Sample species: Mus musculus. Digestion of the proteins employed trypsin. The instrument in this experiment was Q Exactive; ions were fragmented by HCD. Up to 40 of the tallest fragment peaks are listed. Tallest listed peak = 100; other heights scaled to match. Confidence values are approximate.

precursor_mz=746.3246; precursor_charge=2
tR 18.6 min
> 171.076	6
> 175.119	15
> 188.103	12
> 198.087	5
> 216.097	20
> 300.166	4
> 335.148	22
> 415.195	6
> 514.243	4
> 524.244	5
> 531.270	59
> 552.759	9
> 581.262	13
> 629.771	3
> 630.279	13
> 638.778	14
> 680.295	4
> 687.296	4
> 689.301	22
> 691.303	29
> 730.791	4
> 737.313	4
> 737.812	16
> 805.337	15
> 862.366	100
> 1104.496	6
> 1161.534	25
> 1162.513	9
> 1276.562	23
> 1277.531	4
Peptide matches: {"NTDGK[GG]GNC[Carbamidomethyl]PVC[Carbamidomethyl]R": "very strong"}
Mods: a diglycine remnant of ubiquitin on K5, carbamidomethylation on C8 and carbamidomethylation on C11 | Molecular formula: C56H94N22O22S2 | Error: -0.5 ppm | Matched intensity: 94% | Cleavages seen: 10 of 11 | Source protein: Tripartite motif-containing protein 30A (Trim30a, P15533) | Location: 48-59 | Organism: Mus musculus | Neutral mass: 1490.635 Da
Marked peaks:
y1+: 175.119
a2+: 188.103
b2-H2O+: 198.087
b2+: 216.097
internal-GK[GG]: 300.166
y2+: 335.148
internal-DGK[GG]: 415.195
y4-NH3+: 514.243
y4+: 531.270
y8++: 552.759
y9++: 581.262
y10-H2O++: 629.771
b5+: 630.279
y10++: 638.778
y11-H2O++: 680.295
b6+: 687.296
y11++: 689.301
y5+: 691.303
precursor-H2O++: 737.313
precursor-NH3++: 737.812
y6+: 805.337
y7+: 862.366
y8+: 1104.496
y9+: 1161.534
y10+: 1276.562